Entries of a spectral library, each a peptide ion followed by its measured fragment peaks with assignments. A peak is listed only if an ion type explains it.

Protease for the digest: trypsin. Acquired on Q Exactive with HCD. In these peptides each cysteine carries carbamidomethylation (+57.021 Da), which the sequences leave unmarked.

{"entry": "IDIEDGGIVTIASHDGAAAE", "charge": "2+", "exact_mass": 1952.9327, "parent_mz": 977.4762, "productMz": [201.12, 228.13, 229.12, 342.20, 358.16, 682.30, 700.31, 757.31, 785.40, 813.40, 828.34, 912.48, 941.44, 1042.48, 1141.55, 1254.64, 1368.68, 1483.70, 1612.75], "int": [4458, 1628, 4506, 1974, 2632, 2404, 4904, 3082, 1836, 3114, 5490, 2143, 2536, 10000, 9053, 1985, 3050, 3335, 1679], "assignment": ["a2", "int(GGI)", "b2", "b3", "int(DIE)", "b7-H2O", "b7", "y8", "a8", "b8", "y9", "b9", "y10", "y11", "y12", "y13", "y15", "y16", "y17"]}
Conf.: confident

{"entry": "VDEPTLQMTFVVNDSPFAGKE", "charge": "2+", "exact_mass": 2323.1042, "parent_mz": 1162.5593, "productMz": [181.10, 186.12, 187.14, 199.11, 215.10, 215.14, 276.15, 294.18, 312.19, 333.18, 344.14, 404.21, 440.25, 501.28, 524.24, 542.24, 551.28, 571.29, 637.32, 648.34, 655.33, 735.37, 765.37, 783.39, 850.39, 914.43, 964.44, 982.48, 990.99, 997.47, 1015.47, 1063.50, 1144.54, 1261.61, 1309.64, 1410.69, 1541.73, 1651.77, 1652.76, 1669.79, 1782.87], "int": [1246, 1597, 1416, 1562, 2097, 1172, 1256, 1298, 1182, 4551, 1559, 2479, 4351, 1779, 2154, 1493, 1992, 1570, 3180, 9029, 4001, 7286, 1514, 3795, 2555, 2528, 8900, 1656, 6117, 1401, 1579, 9199, 2372, 2081, 6913, 9599, 10000, 1162, 3019, 7551, 2321], "assignment": ["int(PT-H2O)", "int(GK)", "int(TL-CO)", "int(PT)", "b2", "int(TL)", "y2", "int(PTL-H2O)", "int(PTL)", "y3", "b3", "y4", "int(PTLQ)", "int(PFAGK)", "b5-H2O", "b5", "y5", "int(PTLQM)", "b6-H2O", "y6", "b6", "y7", "b7-H2O", "b7", "y8", "b8", "y9", "y18-NH3++", "y18++", "b9-H2O", "b9", "y10", "b10-H2O", "b11", "y12", "y13", "y14", "y15-H2O", "y15-NH3", "y15", "y16"]}
Conf.: confident

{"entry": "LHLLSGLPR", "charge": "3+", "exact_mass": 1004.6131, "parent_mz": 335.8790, "productMz": [70.07, 86.10, 110.07, 112.09, 136.59, 143.12, 158.09, 171.11, 175.12, 201.12, 223.16, 251.15, 254.16, 255.15, 272.17, 364.23, 385.26, 442.28, 477.32, 529.31, 593.38, 603.36, 621.37], "int": [1372, 10000, 766, 289, 825, 688, 313, 306, 2812, 641, 246, 2070, 292, 828, 7163, 2061, 249, 1206, 302, 375, 387, 631, 901], "assignment": ["P immonium", "L/I immonium", "H immonium", "R-NH3 immonium", "y2++", "int(GL-CO)", "y1-NH3", "int(GL)", "y1", "int(LS)", "a2", "b2", "y2-H2O", "y2-NH3", "y2", "b3", "y3", "y4", "b4", "y5", "a6", "b6-H2O", "b6"]}
Conf.: confident

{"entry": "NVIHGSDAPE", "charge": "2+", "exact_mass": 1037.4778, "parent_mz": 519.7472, "productMz": [72.08, 110.07, 148.06, 186.12, 195.09, 214.12, 227.10, 245.11, 251.15, 316.15, 327.20, 397.15, 446.22, 464.26, 608.31, 705.33, 706.31, 723.34, 766.38, 776.36, 777.35, 794.38, 825.37], "int": [159, 670, 116, 912, 101, 636, 602, 10000, 166, 108, 155, 679, 101, 713, 167, 156, 130, 2327, 703, 331, 343, 3579, 119], "assignment": ["V immonium", "H immonium", "y1", "a2", "int(HG)", "b2", "y2-H2O", "y2", "int(IH)", "y3", "b3", "int(HGSD)", "b9++", "b4", "b6", "b7-H2O", "b7-NH3", "b7", "a8", "b8-H2O", "b8-NH3", "b8", "y8"]}
Conf.: confident

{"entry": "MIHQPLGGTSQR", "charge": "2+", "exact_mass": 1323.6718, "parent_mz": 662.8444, "productMz": [101.07, 110.07, 175.12, 217.14, 228.13, 266.12, 364.18, 382.19, 399.22, 463.25, 476.26, 510.25, 540.78, 548.28, 605.30, 654.33, 718.38, 815.44, 926.47, 943.50, 1080.55], "int": [355, 1774, 1332, 717, 332, 3261, 506, 3397, 1123, 497, 1231, 2153, 2814, 725, 656, 736, 290, 10000, 395, 2169, 529], "assignment": ["Q immonium", "H immonium", "y1", "a2", "int(LGG)", "int(HQ)", "b3-H2O", "b3", "y8-H2O++", "y9-H2O++", "int(IHQP)", "b4", "y10++", "y5", "y6", "parent-NH3++", "y7", "y8", "y9-NH3", "y9", "y10"]}
Conf.: confident

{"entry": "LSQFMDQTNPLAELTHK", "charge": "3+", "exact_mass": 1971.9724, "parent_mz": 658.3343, "productMz": [147.11, 173.13, 183.11, 201.12, 284.17, 311.17, 312.15, 329.18, 363.17, 385.22, 411.22, 454.76, 476.25, 498.30, 627.35, 683.85, 698.39, 749.38, 878.43, 908.52, 1022.57, 1123.61], "int": [516, 1976, 884, 10000, 762, 742, 2343, 554, 510, 784, 1704, 1915, 474, 750, 1415, 607, 3240, 555, 519, 4971, 1168, 768], "assignment": ["y1", "a2", "b2-H2O", "b2", "y2", "b3-H2O", "b3-NH3", "b3", "int(SQF)", "y3", "int(PLAE)", "y8++", "b4", "y4", "y5", "y12++", "y6", "y13++", "y15-NH3++", "y8", "y9", "y10"]}
Conf.: confident